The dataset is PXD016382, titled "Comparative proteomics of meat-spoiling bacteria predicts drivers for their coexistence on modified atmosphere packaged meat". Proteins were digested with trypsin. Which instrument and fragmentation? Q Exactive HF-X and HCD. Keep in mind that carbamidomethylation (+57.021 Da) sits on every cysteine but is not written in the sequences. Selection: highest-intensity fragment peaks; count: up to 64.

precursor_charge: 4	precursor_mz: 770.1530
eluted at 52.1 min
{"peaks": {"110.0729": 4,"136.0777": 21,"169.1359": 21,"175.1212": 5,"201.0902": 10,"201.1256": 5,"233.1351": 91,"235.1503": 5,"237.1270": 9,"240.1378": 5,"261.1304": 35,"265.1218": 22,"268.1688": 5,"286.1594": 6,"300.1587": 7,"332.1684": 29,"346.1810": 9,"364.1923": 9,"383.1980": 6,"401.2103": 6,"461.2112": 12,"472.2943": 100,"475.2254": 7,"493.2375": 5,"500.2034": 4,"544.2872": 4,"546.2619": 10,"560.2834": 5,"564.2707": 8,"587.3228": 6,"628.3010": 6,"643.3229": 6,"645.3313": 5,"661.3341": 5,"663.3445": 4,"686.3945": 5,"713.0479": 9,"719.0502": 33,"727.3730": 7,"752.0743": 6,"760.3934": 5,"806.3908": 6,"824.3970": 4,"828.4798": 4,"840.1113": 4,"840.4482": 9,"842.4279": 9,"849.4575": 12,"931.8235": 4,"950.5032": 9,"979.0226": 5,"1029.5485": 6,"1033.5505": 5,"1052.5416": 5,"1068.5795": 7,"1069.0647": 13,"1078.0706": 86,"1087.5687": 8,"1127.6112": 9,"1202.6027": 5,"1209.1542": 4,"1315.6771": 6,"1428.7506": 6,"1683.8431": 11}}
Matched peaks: 175.1212 (y1 +R), 472.2943 (y4 +PSL), 587.3228 (y5 +D), 686.3945 (y6 +V), 849.4575 (y7 +Y), 950.5032 (y8 +T), 1087.5687 (y9 +H), 544.2872 (y9^2), 1202.6027 (y10 +D), 1315.6771 (y11 +L), 828.4798 (y14^2 +KVI), 979.0226 (y17^2 +GED), 1029.5485 (y18^2 +T), 1078.0706 (y19^2 +P), 719.0502 (y19^3), 1127.6112 (y20^2 +V), 752.0743 (y20^3), 840.1113 (y22^3 +TY), 261.1304 (b2 +M(ox)I), 332.1684 (b3 +A), 461.2112 (b4 +E), 560.2834 (b5 +V), 661.3341 (b6 +T), 824.3970 (b7 +Y), 1069.0647 (y19-H2O^2), 268.1688 (b3-CH4SO), 643.3229 (b6-H2O), 760.3934 (b7-CH4SO), 806.3908 (b7-H2O), 233.1351 (a2), 201.0902 (internal AE), 201.1256 (internal VT), 237.1270 (internal TY-CO), 265.1218 (internal TY), 300.1587 (internal AEV), 346.1810 (internal VTY-H2O), 364.1923 (internal VTY), 401.2103 (internal AEVT), 475.2254 (internal YVDP), 493.2375 (internal EVTY), 500.2034 (internal PTGED), 628.3010 (internal PTGEDK), 110.0729 (immonium H), 136.0777 (immonium Y), 840.4482 (y22^3 iso1)
Possible peptides:
1) M(ox)IAEVTYVPTGEDKVILDHTYVDPSLR - secure
Calculated mass: 3076.5427 Da; Precursor mass error: +13.0 ppm; Bond coverage: 19 of 26